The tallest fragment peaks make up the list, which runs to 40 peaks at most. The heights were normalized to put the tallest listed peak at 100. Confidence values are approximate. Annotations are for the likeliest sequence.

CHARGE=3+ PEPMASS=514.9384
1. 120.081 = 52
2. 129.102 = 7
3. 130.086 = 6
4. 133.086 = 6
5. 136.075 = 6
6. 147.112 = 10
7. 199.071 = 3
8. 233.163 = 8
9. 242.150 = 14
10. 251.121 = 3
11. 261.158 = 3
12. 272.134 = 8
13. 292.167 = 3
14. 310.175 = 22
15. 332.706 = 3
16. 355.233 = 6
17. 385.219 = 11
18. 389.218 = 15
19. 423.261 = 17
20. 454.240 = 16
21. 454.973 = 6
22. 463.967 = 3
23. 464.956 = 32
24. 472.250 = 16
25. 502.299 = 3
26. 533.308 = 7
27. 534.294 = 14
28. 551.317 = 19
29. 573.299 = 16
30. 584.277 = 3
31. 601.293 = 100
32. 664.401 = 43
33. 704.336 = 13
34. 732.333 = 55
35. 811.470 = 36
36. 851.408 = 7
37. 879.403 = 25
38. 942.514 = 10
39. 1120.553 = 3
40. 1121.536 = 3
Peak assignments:
120.081	immonium F
129.102	y1-H2O
130.086	y1-NH3
136.075	immonium Y
147.112	y1
233.163	internal FL-CO
242.150	internal LQ
261.158	internal FL
272.134	b2
292.167	y2-H2O
310.175	y2
332.706	y5^2+
355.233	internal LQI
385.219	b3
389.218	internal FLQ
423.261	y3
454.240	b4-H2O
472.250	b4
502.299	internal FLQI
533.308	y4-H2O
534.294	y4-NH3
551.317	y4
573.299	a5
601.293	b5
664.401	y5
704.336	a6
732.333	b6
811.470	y6
851.408	a7
879.403	b7
942.514	y7
1120.553	b9
ID: RDISEMFLQIYK (almost certain, 99%)
Modified residues: none
Chemical formula: C70H111N17O20S
Theoretical neutral mass: 1541.7912 Da
Share of listed intensity explained: 91%
Bonds covered: 10 of 11
Source protein: Mucin-1 (MUC1, P15941)
Residues: 1071-1082
Taxon: Homo sapiens
Measured neutral mass: 1541.793 Da
Stretches of unproven order: R1-D2

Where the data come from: Sample species: Homo sapiens. Fragmented by HCD.